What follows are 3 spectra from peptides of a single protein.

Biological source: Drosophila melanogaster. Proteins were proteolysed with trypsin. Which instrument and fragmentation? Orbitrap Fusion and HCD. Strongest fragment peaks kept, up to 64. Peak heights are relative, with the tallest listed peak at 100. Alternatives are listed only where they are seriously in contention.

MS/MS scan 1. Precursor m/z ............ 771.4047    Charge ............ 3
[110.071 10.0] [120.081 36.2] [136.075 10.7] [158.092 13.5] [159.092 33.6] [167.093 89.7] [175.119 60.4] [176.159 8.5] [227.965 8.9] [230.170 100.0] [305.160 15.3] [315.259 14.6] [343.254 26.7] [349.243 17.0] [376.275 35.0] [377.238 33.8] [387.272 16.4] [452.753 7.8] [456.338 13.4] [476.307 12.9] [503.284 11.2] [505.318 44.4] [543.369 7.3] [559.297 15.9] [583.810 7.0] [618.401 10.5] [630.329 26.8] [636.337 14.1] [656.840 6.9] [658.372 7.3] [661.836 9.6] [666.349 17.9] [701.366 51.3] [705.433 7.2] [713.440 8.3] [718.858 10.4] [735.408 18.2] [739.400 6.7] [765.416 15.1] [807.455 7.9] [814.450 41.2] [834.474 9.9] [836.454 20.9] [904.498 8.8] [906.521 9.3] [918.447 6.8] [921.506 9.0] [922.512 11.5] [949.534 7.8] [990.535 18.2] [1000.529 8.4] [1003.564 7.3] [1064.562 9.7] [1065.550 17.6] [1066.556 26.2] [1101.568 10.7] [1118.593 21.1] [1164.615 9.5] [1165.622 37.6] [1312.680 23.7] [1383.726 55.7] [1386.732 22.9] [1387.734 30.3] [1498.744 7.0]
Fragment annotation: 110.071 Imm-H, 120.081 Imm-F, 158.092 y(1)-NH3, 159.092 Imm-W, 175.119 y(1), 230.170 intact tag, 387.272 y(3), 559.297 b(3), 630.329 b(4), 656.840 y(10)^2+, 661.836 b(9)^2+, 701.366 b(5), 718.858 b(10)^2+, 814.450 b(6), 990.535 y(8), 1000.529 b(7), 1101.568 y(9)-NH3, 1118.593 y(9), 1312.680 y(10), 1498.744 y(11)
Leading candidate: (tmt)-EAEAALWH(cam)QNLFNDLVR - probable

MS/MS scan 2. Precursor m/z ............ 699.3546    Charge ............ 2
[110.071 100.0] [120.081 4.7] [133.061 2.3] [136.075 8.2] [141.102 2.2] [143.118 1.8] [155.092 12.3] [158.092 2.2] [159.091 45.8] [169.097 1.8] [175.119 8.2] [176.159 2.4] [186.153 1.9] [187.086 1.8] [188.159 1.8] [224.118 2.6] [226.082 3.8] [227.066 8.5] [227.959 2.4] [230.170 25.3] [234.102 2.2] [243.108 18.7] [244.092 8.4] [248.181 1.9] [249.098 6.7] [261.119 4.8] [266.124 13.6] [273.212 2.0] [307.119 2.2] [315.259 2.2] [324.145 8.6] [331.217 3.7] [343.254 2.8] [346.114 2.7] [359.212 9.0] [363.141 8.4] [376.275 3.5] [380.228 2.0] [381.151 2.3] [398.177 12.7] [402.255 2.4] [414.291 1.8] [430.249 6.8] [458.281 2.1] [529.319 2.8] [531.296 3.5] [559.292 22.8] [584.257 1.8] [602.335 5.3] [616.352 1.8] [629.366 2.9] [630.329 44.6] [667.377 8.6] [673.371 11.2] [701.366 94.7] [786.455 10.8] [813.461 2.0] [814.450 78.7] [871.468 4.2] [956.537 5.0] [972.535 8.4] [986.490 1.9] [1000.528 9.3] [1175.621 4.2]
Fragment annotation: 110.071 Imm-H, 133.061 y(1), 159.091 Imm-W, 230.170 intact tag, 243.108 y(2)-H2O, 244.092 y(2)-NH3, 261.119 y(2), 266.124 internal HQ, 324.145 internal WH, 331.217 a(1), 359.212 b(1), 381.151 y(3)-NH3, 398.177 y(3), 402.255 a(2), 430.249 b(2), 531.296 a(3), 559.292 b(3), 584.257 y(4), 602.335 a(4), 630.329 b(4), 673.371 a(5), 701.366 b(5), 786.455 a(6), 814.450 b(6), 972.535 a(7), 1000.528 b(7)
Leading candidate: (tmt)-EAEAALWHQN - confident

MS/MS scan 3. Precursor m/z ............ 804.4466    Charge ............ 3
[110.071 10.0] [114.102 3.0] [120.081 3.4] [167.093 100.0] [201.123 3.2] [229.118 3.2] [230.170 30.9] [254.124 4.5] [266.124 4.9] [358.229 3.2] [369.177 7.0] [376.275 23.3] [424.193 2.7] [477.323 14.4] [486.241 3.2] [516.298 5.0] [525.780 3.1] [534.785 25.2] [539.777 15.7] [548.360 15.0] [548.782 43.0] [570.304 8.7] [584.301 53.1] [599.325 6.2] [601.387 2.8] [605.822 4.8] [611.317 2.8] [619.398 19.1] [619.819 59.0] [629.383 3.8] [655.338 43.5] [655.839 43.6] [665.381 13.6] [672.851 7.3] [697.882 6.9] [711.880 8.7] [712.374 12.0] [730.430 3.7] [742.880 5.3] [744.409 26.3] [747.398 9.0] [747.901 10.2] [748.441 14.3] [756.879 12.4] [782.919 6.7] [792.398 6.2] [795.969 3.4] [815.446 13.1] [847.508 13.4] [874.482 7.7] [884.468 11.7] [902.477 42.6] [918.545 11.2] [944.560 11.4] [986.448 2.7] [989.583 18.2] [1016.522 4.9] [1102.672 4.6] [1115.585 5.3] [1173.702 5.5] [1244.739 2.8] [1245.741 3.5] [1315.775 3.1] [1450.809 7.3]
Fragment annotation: 110.071 Imm-H, 201.123 internal ID-CO, 229.118 internal ID, 230.170 intact tag, 266.124 internal H(cam)A, 358.229 b(2), 376.275 y(1), 424.193 internal ASH(cam)A, 477.323 y(2), 516.298 b(4), 539.777 b(9)-H2O^2+, 548.360 y(3), 548.782 b(9)^2+, 584.301 b(10)^2+, 601.387 y(4)-H2O, 619.398 y(4), 619.819 b(11)^2+, 629.383 b(5), 655.338 b(12)^2+, 655.839 b(12)^2+ iso1, 711.880 b(13)^2+, 730.430 y(5)-H2O, 744.409 b(6), 747.398 b(14)^2+, 747.901 b(14)^2+ iso1, 748.441 y(5), 782.919 b(15)^2+, 815.446 b(7), 847.508 y(6), 874.482 a(8), 884.468 b(8)-H2O, 902.477 b(8), 918.545 y(7), 989.583 y(8), 1102.672 y(9), 1173.702 y(10), 1244.739 y(11), 1245.741 y(11) iso1, 1315.775 y(12)
Leading candidate: (tmt)-GAGTIDASH(cam)AAAIAAVEAATK(tmt) - probable

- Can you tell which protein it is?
  Pyruvate kinase (Pyk, O62619).

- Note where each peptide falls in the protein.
  EAEAALWHQN (387-396), EAEAALWHQNLFNDLVR (387-403), GAGTIDASHAAAIAAVEAATK (404-424).

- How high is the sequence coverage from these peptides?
  The coverage comes to 38 of 533 residues, or 7%.